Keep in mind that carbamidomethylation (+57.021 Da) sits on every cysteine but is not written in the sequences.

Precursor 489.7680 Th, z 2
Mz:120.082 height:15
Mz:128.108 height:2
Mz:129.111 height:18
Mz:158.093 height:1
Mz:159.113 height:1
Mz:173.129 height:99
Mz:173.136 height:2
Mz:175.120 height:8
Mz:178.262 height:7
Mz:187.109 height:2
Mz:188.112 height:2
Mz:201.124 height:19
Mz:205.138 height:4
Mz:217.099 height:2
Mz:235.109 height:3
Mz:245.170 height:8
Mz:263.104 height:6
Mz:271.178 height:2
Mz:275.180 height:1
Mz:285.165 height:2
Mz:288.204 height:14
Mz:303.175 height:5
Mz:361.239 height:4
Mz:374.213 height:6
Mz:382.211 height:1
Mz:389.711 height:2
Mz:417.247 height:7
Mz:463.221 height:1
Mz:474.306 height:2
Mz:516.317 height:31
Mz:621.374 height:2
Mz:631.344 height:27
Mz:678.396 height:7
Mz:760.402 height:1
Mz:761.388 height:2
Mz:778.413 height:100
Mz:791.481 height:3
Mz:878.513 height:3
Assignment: SIFDVEIR
Posterior probability: 0.99
Calculated monoisotopic mass: 977.5182 Da; Mass error: +3.3 ppm; Taxon: Rhizobium etli; Neutral mass: 977.521 Da
Peak identities:
120.082  immonium F
158.093  y1-NH3
173.129  a2
175.120  y1
201.124  b2
235.109  internal FD-CO
263.104  internal FD
271.178  y2-NH3
288.204  y2
389.711  y6^2+
417.247  y3
463.221  b4
516.317  y4
631.344  y5
760.402  y6-H2O
761.388  y6-NH3
778.413  y6

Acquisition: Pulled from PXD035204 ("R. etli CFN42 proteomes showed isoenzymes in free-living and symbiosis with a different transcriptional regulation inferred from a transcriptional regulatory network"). The sample derives from Rhizobium etli CFN 42. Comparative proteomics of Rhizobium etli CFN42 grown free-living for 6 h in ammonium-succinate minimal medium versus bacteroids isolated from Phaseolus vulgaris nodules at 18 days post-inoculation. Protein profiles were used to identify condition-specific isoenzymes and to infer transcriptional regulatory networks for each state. Cells lysed in urea/CHAPS, reduced, alkylated with IAA, ethanol-precipitated, lysines chemically acetylated, trypsin-digested, SDC removed; nano-LC-MS/MS on Orbitrap, MaxQuant label-free identification. Recorded for this sample: strain: CFN42; material: bacteroids from root nodules; setting: symbiosis with Phaseolus vulgaris; time: 18 days post-inoculation. The peptides come from proteins digested with trypsin. Tandem mass spectra were obtained on LTQ by means of HCD fragmentation.